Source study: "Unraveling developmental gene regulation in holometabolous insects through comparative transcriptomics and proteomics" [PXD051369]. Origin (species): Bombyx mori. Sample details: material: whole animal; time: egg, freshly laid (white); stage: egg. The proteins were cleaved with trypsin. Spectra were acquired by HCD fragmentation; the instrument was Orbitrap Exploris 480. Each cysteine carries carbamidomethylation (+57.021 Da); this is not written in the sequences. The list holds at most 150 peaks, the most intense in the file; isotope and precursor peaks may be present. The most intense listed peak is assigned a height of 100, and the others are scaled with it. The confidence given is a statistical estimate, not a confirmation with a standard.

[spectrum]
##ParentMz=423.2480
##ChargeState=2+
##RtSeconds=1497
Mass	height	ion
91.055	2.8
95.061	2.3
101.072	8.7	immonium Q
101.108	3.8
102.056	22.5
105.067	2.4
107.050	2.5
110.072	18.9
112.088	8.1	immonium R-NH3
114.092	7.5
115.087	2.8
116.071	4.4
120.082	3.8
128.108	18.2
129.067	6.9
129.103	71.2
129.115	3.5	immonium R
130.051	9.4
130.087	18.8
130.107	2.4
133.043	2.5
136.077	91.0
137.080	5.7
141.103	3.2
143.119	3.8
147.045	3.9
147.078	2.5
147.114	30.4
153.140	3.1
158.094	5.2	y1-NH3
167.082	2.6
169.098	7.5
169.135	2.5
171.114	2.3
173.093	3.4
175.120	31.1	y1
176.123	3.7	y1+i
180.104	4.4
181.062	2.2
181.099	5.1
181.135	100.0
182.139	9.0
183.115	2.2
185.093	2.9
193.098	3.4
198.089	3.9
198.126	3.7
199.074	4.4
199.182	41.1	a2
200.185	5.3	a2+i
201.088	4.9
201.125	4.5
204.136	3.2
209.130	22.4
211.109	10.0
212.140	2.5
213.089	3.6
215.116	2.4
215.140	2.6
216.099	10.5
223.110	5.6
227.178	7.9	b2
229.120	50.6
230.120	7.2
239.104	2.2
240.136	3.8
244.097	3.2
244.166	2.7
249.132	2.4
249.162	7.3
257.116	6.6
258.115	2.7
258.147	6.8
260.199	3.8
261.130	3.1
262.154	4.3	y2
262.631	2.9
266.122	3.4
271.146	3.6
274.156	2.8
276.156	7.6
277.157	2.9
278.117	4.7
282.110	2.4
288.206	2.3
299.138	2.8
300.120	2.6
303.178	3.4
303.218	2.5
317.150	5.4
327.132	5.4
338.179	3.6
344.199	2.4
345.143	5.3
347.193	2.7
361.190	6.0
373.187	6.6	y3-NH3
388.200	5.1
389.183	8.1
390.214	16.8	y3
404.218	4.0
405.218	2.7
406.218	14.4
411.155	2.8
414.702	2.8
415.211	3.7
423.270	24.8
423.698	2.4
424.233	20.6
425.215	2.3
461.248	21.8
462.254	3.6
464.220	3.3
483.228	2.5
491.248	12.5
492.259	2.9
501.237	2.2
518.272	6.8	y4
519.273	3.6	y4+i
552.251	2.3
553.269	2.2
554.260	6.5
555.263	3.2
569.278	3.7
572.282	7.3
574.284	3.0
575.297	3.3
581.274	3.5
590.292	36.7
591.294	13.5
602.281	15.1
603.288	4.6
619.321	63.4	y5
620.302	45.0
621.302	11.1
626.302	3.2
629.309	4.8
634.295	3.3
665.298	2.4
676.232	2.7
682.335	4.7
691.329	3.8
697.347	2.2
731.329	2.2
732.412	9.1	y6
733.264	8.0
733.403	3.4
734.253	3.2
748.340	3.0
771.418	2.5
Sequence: LITQQSR (99%)
Molecular formula: C35H64N12O12; Share of listed intensity explained: 17%; Backbone bonds with an ion: 6 of 6; Precursor neutral mass: 844.481 Da; Order not fixed by the main ion series: none